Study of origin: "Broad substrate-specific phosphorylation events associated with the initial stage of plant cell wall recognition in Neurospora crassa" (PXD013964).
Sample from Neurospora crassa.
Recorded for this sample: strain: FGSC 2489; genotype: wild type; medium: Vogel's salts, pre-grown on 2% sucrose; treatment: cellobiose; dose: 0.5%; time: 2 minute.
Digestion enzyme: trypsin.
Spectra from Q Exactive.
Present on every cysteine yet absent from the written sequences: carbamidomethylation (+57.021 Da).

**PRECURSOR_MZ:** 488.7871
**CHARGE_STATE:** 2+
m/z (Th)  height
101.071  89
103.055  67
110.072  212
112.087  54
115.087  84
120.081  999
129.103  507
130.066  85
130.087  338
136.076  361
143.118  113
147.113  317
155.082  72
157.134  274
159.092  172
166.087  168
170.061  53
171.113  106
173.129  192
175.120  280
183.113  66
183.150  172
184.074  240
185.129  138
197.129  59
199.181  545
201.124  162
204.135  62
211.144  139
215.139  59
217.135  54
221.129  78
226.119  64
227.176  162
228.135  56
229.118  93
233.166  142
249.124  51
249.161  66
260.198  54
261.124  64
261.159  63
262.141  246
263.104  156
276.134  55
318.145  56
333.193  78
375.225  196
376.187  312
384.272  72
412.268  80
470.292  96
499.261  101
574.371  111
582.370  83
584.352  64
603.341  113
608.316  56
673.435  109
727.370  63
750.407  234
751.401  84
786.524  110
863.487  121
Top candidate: ILFDILDK (high, 99%)
Modified residues: none
Theoretical neutral mass: 975.5641 Da
Precursor mass error: -4.5 ppm
Matched intensity: 43%
Bond coverage: 6 of 7
From protein: Kynurenine 3-monooxygenase (nic-3, Q7S3C9)
Position in protein: 353-360
Observed mass: 975.560 Da
Residues the ladder does not order: D4-I5
Assigned peaks:
mz,ion
120.081,Imm-F
129.103,y1-H2O
130.087,y1-NH3
147.113,y1
199.181,a2
227.176,b2
262.141,y2
375.225,y3
376.187,int LFD
584.352,b5-H2O
603.341,y5
750.407,y6
863.487,y7